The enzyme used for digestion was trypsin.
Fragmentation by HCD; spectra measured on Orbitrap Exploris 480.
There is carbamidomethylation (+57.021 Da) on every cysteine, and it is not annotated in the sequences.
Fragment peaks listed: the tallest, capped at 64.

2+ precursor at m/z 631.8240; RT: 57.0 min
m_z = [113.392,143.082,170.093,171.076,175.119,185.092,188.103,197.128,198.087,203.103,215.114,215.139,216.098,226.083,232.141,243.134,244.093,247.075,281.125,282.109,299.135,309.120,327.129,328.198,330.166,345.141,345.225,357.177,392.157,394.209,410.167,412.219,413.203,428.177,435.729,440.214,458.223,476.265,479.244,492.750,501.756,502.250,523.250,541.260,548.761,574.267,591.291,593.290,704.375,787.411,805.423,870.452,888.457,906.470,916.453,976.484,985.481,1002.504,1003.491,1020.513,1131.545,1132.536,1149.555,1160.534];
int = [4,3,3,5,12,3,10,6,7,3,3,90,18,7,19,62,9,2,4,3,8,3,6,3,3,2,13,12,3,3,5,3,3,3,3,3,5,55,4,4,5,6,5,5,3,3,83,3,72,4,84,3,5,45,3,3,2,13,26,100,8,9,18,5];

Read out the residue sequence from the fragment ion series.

Precursor m/z = 631.8240, charge = 2+, neutral mass = 1261.633 Da.

y ladder (C-terminus first), start = water + proton (19.018):
y1 175.119: +156.101 = R
y2 232.141: +57.022 = G
y3 345.225: +113.084 = L/I
y4 476.265: +131.040 = M
y5 591.291: +115.026 = D
y6 704.375: +113.084 = L/I
y7 805.423: +101.048 = T
y8 906.470: +101.047 = T
y9 1020.513: +114.043 = N
y10 1149.555: +129.042 = E
MH+ - last y ion: 113.09 = L/I

b-ion series, N-terminus onward, starting at 1.007 (a proton):
b2 243.134: +242.127 = possibly E + L/I, or K + N
b3 357.177: +114.043 = N
b4 458.223: +101.046 = T

The matched peptide reads LENTTIDMLGR and has a calculated mass of 1261.634 Da. The steps do not tell L from I, so the letters chosen there are not shown by the ladders.

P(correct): 99%
What each peak is: 175.119 (y1 +R) | 232.141 (y2 +G) | 345.225 (y3 +L) | 476.265 (y4 +M) | 591.291 (y5 +D) | 704.375 (y6 +I) | 805.423 (y7 +T) | 906.470 (y8 +T) | 1020.513 (y9 +N) | 1149.555 (y10 +E) | 243.134 (b2 +LE) | 357.177 (b3 +N) | 458.223 (b4 +T) | 215.114 (y2-NH3) | 328.198 (y3-NH3) | 574.267 (y5-NH3) | 787.411 (y7-H2O) | 394.209 (y7-H2O++) | 888.457 (y8-H2O) | 1002.504 (y9-H2O) | 1003.491 (y9-NH3) | 501.756 (y9-H2O++) | 502.250 (y9-NH3++) | 1131.545 (y10-H2O) | 1132.536 (y10-NH3) | 440.214 (b4-H2O) | 541.260 (b5-H2O) | 215.139 (a2) | 185.092 (int(TT-H2O)) | 188.103 (int(NT-CO)) | 198.087 (int(NT-H2O)) | 203.103 (int(TT)) | 216.098 (int(NT)) | 226.083 (int(EN-H2O)) | 244.093 (int(EN)) | 247.075 (int(DM)) | 327.129 (int(ENT-H2O)) | 330.166 (int(TID)) | 345.141 (int(ENT))